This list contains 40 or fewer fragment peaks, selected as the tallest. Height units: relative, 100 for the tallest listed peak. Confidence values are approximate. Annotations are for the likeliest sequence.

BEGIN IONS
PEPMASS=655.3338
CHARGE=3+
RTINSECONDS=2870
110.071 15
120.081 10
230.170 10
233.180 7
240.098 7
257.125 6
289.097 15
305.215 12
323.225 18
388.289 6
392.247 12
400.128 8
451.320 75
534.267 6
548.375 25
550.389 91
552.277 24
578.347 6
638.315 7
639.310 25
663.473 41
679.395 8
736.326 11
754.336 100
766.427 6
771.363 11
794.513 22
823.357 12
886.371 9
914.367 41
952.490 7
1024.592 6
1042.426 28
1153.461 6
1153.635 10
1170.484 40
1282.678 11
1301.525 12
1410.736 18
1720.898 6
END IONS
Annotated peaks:
- 257.13: internal-QQ
- 289.10: internal-C[Carbamidomethyl]Q
- 305.22: tag ion
- 392.25: b1
- 451.32: y1
- 534.27: b2-H2O
- 550.39: y2
- 552.28: b2
- 639.31: b3
- 663.47: y3
- 736.33: b4-H2O
- 754.34: b4
- 794.51: y4
- 886.37: a5
- 914.37: b5
- 1042.43: b6
- 1153.46: b7-NH3
- 1170.48: b7
- 1301.53: b8
Candidate: [TMTpro]-SC[Carbamidomethyl]SDC[Carbamidomethyl]QQMIVK[TMTpro] (99%)
Monoisotopic mass: 1962.9822 Da
Precursor mass error: -1.4 ppm
Source protein: Sterol regulatory element-binding protein 2 (Srebf2, Q3T1I5)
Taxon: Rattus norvegicus

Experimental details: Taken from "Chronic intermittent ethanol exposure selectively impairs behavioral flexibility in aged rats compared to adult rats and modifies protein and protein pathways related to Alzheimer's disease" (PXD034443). In terms of species, the sample is from Rattus norvegicus. Digestion enzyme: trypsin. Mass spectrometer used: Q Exactive HF.